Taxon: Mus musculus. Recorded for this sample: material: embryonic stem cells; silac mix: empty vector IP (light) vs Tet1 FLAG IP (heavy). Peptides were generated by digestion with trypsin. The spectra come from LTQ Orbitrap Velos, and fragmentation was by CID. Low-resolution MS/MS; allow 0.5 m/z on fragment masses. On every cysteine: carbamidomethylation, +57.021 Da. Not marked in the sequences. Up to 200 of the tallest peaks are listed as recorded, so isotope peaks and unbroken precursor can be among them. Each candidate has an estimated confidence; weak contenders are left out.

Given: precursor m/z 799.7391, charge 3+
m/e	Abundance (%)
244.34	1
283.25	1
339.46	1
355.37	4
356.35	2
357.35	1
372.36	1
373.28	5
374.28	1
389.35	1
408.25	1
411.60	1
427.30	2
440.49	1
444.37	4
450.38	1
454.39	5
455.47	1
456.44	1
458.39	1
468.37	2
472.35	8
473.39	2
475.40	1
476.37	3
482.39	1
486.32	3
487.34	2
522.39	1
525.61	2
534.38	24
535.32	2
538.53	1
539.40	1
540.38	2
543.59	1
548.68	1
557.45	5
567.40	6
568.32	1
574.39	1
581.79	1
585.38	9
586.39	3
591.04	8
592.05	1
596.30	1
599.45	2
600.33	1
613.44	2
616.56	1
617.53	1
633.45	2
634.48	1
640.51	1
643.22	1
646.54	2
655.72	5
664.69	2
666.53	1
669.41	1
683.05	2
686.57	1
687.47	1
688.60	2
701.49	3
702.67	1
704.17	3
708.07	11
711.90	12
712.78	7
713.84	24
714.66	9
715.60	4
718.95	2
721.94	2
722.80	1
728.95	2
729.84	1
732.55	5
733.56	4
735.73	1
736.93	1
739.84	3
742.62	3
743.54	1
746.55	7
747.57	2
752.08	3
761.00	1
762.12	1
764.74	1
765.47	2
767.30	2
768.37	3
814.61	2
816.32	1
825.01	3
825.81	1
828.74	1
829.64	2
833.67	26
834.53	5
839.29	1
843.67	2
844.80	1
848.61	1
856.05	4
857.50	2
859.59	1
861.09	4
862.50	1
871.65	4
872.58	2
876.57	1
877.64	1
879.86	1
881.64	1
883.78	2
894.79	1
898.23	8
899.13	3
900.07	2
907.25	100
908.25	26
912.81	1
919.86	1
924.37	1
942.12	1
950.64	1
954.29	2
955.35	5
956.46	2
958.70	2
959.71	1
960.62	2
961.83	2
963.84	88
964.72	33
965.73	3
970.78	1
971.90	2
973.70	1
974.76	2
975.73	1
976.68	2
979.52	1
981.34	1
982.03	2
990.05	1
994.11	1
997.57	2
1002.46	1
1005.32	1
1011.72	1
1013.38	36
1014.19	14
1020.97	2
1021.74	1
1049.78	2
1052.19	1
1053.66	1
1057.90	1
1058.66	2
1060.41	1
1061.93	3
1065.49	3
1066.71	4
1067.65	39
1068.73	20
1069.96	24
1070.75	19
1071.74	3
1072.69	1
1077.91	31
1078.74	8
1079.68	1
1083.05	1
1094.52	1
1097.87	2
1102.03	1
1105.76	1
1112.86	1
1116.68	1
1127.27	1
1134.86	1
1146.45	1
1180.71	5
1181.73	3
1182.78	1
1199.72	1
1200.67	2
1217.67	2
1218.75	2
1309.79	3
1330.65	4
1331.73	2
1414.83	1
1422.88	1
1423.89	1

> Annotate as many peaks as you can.
ion	m/z
y4+	476.37
y5+	613.44
y6+	742.62
y7+	871.65
y9+	1067.65
y9++	534.38
y10+	1180.71
y10++	591.04
y11+	1309.79
y12++	711.90
y14++	833.67
y15++	907.25
y16++	963.84
y17++	1013.38
y18++	1077.91
b4+	373.28
b5+	472.35
b6+	585.38
b7+	732.55
b11+	1217.67
b12+	1330.65
b5-H2O+	454.39
b6-H2O+	567.40
b19-H2O++ or b19-NH3++	1069.96
b4+ iso1	374.28
b5-H2O+ iso1	455.47
b5+ iso1	473.39
b6-H2O+ iso1	568.32
b6+ iso1	586.39
y6+ iso1	743.54
y7+ iso1	872.58
y9+ iso1	1068.73
y10+ iso1	1181.73
b11+ iso1	1218.75
b12+ iso1	1331.73

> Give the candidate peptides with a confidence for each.
SGVEVLFNELEIPVEEHSFGR(+10.01) - firm

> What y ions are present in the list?
y4, y5, y6, y7, y9, y10, y11, y12, y14, y15, y16, y17 and y18.

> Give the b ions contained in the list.
b4, b5, b6, b7, b11 and b12.

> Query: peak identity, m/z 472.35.
m/z 472.35 corresponds to b5+, i.e. the first 5 residues (SGVEV), charge 1+.

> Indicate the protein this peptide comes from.
Unconventional myosin-Ib (Myo1b, P46735), residues 662 to 682.